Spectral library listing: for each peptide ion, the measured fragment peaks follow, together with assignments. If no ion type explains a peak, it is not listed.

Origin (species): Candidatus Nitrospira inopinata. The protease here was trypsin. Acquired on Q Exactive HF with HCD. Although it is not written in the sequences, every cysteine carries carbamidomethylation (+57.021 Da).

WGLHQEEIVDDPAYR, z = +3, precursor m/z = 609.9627
136.0760 [190] <imm Y>
141.1026 [120] <PA-CO internal>
158.0930 [170] <y1-NH3>
159.0921 [1337] <imm W>
169.0975 [268] <PA internal>
175.1194 [1040] <y1>
185.1653 [246] <IV-CO internal>
187.1080 [164] <VD-CO internal>
213.1603 [104] <IV internal>
215.1031 [269] <VD internal>
244.1086 [117] <b2>
253.6403 [906] <y4^2+>
266.1256 [251] <HQ internal>
303.1462 [123] <b5-NH3^2+>
308.1727 [194] <GLH internal>
321.1565 [348] <y2-NH3>
330.1301 [156] <VDD internal>
332.1614 [128] <PAY internal>
338.1829 [254] <y2>
342.2023 [253] <EIV internal>
367.6674 [293] <b6-NH3^2+>
376.1807 [111] <b6^2+>
395.1692 [124] <HQE internal>
409.2199 [536] <y3>
432.1893 [258] <b7-NH3^2+>
436.2315 [163] <GLHQ internal>
440.7026 [569] <b7^2+>
466.2573 [146] <a4>
488.2664 [107] <y4-H2O>
489.2466 [485] <y4-NH3>
494.2522 [391] <b4>
506.2734 [10000] <y4>
524.2114 [274] <HQEE internal>
605.2837 [350] <b5-NH3>
621.3004 [1283] <y5>
718.3133 [129] <y6-H2O>
734.3270 [579] <b6-NH3>
736.3273 [2656] <y6>
751.3546 [573] <b6>
817.3811 [114] <y7-H2O>
835.3947 [1582] <y7>
852.4017 [320] <a7>
862.3873 [255] <b7-H2O>
863.3700 [981] <b7-NH3>
880.3962 [2922] <b7>
948.4745 [331] <y8>
965.4854 [324] <a8>
975.4681 [201] <b8-H2O>
976.4538 [369] <b8-NH3>
993.4800 [1193] <b8>
How sure: confident